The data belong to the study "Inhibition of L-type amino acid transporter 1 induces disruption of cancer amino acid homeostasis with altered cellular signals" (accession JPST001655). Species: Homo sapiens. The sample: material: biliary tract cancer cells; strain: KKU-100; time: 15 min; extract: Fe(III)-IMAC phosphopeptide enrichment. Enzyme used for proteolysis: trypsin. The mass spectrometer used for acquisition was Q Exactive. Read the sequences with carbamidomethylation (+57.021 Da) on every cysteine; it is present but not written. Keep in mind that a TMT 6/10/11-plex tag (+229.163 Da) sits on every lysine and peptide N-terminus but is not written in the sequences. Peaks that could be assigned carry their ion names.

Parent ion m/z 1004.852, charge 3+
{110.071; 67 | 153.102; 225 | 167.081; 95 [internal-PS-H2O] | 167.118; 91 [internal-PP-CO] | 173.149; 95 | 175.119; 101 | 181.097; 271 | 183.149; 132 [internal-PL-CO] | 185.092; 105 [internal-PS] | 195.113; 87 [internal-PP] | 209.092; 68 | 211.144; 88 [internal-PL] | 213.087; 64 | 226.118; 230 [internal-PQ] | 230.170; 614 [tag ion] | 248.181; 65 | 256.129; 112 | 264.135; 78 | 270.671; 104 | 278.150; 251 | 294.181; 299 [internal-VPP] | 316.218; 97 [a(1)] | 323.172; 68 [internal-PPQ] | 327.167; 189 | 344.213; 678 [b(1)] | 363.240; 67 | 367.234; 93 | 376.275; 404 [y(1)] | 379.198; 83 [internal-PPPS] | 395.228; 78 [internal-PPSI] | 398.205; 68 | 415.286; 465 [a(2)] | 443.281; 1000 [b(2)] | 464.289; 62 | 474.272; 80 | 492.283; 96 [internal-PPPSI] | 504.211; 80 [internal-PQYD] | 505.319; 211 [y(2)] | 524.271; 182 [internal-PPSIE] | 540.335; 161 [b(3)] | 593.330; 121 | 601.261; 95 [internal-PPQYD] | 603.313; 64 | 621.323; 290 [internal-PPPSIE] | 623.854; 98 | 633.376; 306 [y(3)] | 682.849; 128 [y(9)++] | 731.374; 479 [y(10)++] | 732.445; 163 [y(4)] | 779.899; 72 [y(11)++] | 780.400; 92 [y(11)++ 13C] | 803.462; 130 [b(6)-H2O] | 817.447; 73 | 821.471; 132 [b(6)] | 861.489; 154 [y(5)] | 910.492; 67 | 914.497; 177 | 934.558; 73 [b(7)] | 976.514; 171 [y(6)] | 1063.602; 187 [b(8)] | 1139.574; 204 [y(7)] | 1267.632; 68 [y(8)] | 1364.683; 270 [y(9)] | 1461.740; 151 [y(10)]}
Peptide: NVPPPSIEPLT(ph)PPPQYDEVQEK, probability 99%
Modified residues: phosphorylation on T11
Calculated monoisotopic mass: 3011.5299 Da
Matched intensity: 76%
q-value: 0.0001
Neutral mass: 3011.534 Da
Residues whose order the peaks leave open: P4-S6, P9-T11